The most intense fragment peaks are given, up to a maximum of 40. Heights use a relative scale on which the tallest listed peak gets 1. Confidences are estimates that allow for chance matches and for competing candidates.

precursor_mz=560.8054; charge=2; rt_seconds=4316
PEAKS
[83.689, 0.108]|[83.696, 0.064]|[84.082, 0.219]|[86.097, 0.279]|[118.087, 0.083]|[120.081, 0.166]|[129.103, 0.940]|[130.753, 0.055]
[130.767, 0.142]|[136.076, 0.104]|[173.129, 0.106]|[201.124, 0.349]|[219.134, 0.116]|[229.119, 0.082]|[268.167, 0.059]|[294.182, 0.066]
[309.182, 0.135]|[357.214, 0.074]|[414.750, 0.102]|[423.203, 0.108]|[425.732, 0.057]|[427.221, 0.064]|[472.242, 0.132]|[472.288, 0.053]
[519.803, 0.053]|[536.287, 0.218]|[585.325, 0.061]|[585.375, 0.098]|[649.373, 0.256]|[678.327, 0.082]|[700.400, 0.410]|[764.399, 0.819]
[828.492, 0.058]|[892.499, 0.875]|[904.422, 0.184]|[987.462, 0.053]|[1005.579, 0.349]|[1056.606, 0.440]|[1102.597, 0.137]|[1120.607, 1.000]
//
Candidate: DLKDLITRM[Oxidation] 99%
PTMs: oxidation on M9; Monoisotopic mass: 1119.5958 Da; Precursor mass error: +0.4 ppm; Share of listed intensity explained: 62%; Bonds covered: 6 of 8; Taxon: Homo sapiens; Observed mass: 1119.596 Da
Identified fragments: {"Imm-K-NH3": 84.082, "Imm-L/I": 86.097, "a2": 201.124, "b2": 229.119, "b3": 357.214, "y3": 423.203, "b4": 472.242, "y4-CH4SO": 472.288, "y4": 536.287, "b5": 585.325, "y5-CH4SO": 585.375, "y5": 649.373, "y6-CH4SO": 700.400, "y6": 764.399, "y7-CH4SO": 828.492, "y7": 892.499, "y8": 1005.579, "precursor": 1120.607}

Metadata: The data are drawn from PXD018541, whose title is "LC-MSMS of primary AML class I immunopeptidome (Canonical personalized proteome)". Sample origin: Homo sapiens. Conditions of this sample: material: xenograft tumor from NSG mouse; clinical group: acute myeloid leukemia; extract: MHC class I peptides. Take into account that no protease digestion was applied to these peptides. The experiment used Q Exactive HF as its mass spectrometer.